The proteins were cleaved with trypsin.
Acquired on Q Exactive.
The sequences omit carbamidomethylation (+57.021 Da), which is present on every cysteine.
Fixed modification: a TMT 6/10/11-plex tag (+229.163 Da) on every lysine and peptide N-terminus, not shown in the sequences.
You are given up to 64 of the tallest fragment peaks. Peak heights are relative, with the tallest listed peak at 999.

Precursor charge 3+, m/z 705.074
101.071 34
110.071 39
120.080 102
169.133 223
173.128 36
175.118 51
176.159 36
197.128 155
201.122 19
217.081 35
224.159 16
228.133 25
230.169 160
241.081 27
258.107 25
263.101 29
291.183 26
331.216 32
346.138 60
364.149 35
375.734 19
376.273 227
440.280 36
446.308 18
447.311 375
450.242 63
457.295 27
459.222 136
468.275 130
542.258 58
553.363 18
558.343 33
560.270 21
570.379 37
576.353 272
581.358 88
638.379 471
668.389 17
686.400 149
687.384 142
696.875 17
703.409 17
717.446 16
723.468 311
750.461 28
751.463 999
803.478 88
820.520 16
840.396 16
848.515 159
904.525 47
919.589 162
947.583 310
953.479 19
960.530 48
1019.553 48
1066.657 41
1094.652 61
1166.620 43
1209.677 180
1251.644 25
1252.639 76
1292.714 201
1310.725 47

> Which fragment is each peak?
376.273 -> y(1), 447.311 -> y(2), 224.159 -> y(2)^2, 576.353 -> y(3), 803.478 -> y(5), 904.525 -> y(6), 1019.553 -> y(7), 1166.620 -> y(8), 331.216 -> b(1), 468.275 -> b(2), 581.358 -> b(3), 291.183 -> b(3)^2, 638.379 -> b(4), 751.463 -> b(5), 848.515 -> b(6), 947.583 -> b(7), 1094.652 -> b(8), 1209.677 -> b(9), 1310.725 -> b(10), 558.343 -> y(3)-18, 686.400 -> y(4)-18, 687.384 -> y(4)-17, 1292.714 -> b(10)-18, 440.280 -> a(2), 553.363 -> a(3), 723.468 -> a(5), 820.520 -> a(6), 919.589 -> a(7), 1066.657 -> a(8), 169.133 -> int PV-28, 173.128 -> int TV-28, 197.128 -> int PV, 201.122 -> int TV, 217.081 -> int DT, 228.133 -> int VQ, 258.107 -> int QE, 263.101 -> int FD, 346.138 -> int FDT-18, 364.149 -> int FDT, 459.222 -> int PVFD, 560.270 -> int PVFDT, 101.071 -> imm(Q), 110.071 -> imm(H), 120.080 -> imm(F), 230.169 -> tag ion

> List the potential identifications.
THLGLPVFDTVQEAK
Estimated confidence: very strong, 99%

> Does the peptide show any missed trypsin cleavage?
None present.

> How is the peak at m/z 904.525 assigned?
That's y(6) at m/z 904.525, in other words the last 6 residues (TVQEAK), charge 1+.